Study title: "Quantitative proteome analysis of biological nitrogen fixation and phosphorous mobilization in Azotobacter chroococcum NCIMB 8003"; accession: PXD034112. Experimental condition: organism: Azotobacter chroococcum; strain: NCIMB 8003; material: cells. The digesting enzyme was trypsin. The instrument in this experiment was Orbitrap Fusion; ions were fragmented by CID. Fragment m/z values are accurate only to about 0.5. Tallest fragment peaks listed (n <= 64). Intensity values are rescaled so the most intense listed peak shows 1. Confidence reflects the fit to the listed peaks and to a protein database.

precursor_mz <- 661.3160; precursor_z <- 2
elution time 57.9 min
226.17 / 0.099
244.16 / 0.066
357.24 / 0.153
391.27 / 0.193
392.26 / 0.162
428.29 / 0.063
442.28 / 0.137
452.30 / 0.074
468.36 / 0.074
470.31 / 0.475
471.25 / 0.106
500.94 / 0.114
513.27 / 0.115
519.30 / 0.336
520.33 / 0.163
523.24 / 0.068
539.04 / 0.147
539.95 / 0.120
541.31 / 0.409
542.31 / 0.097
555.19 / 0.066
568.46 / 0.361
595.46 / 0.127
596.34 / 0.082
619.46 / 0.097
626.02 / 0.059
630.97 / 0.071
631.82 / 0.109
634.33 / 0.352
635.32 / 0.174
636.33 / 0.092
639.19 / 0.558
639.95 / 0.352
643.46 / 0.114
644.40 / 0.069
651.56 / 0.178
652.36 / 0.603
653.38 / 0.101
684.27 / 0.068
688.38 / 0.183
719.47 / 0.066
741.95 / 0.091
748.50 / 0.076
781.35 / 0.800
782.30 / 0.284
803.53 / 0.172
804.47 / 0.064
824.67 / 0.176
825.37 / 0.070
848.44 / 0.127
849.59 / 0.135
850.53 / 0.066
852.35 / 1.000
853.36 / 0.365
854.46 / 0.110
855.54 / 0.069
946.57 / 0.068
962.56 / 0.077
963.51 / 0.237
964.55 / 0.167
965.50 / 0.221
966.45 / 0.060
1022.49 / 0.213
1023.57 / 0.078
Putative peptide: ADLGLAFDGDGDR
P(correct): 75%
Could also be: ADLGIAFDGDGDR (prob. 20%)
Mass alone cannot separate the I and L versions.
Measured neutral mass: 1320.617 Da
Labelled peaks for the leading candidate:
mz,ion
852.35,y8
781.35,y7
652.36,precursor-H2O++
470.31,b5
541.31,b6
853.36,y8 13C
568.46,y11++
634.33,y6
519.30,y5
782.30,y7 13C
965.50,y9
1022.49,y10
391.27,y7++
688.38,b7
635.32,y6 13C
803.53,b8
357.24,b4
442.28,a5
471.25,b5 13C
542.31,b6 13C
1023.57,y10 13C
452.30,b5-H2O
523.24,b6-H2O
804.47,b8 13C
966.45,y9 13C
626.02,y12++